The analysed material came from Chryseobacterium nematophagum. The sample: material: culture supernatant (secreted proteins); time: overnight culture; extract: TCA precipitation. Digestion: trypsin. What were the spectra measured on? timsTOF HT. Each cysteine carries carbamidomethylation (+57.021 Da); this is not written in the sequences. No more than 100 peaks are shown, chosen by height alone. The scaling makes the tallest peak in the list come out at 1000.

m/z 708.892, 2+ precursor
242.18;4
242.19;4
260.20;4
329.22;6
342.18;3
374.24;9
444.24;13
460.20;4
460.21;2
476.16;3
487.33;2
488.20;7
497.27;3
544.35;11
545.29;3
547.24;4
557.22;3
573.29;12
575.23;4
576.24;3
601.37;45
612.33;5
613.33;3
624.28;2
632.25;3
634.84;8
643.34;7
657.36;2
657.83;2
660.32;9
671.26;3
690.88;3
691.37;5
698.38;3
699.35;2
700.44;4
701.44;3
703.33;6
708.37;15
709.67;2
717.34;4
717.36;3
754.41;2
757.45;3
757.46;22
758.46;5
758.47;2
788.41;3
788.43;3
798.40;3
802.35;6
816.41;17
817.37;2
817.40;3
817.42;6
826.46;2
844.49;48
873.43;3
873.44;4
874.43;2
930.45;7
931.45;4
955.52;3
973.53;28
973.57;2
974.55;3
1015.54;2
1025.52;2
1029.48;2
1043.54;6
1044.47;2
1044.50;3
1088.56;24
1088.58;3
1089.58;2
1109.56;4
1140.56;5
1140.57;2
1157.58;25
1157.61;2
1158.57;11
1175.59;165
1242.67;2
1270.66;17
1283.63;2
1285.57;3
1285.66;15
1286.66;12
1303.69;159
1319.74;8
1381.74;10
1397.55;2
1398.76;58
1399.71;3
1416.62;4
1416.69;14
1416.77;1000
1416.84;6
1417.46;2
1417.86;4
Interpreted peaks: y2 at 260.20, y3 at 374.24, y4 at 487.33, y5 at 544.35, y6 at 601.37, y7 at 700.44, y8 at 757.46, y9 at 844.49, y10 at 973.53, y11 at 1088.56, y12 at 1175.59, y13 at 1303.69, b2 at 242.19, b3 at 329.22, b4 at 444.24, b5 at 573.29, b6 at 660.32, b7 at 717.34, b8 at 816.41, b9 at 873.43, b10 at 930.45, b11 at 1043.54, b12 at 1157.58, b13 at 1270.66, y10-H2O at 955.52, y13-H2O at 1285.66, y13-H2O 2+ at 643.34, b8-H2O at 798.40, b11-H2O at 1025.52, b12-NH3 at 1140.56, a5 at 545.29, a11 at 1015.54, a13 at 1242.67, precursor at 1416.77, GGLN internal at 342.18, KSDE internal at 460.20, y7 13C at 701.44, y8 13C at 758.46, y8 13C at 758.47, b8 13C at 817.42, b9 13C at 874.43, b10 13C at 931.45, b12 13C at 1158.57, y13-H2O 13C at 1286.66
Rank 1: IKSDESGVGGLNLK
Confidence in the match: 0.99
PTMs: none; Formula: C60H105N17O22; Intensity explained: 87%; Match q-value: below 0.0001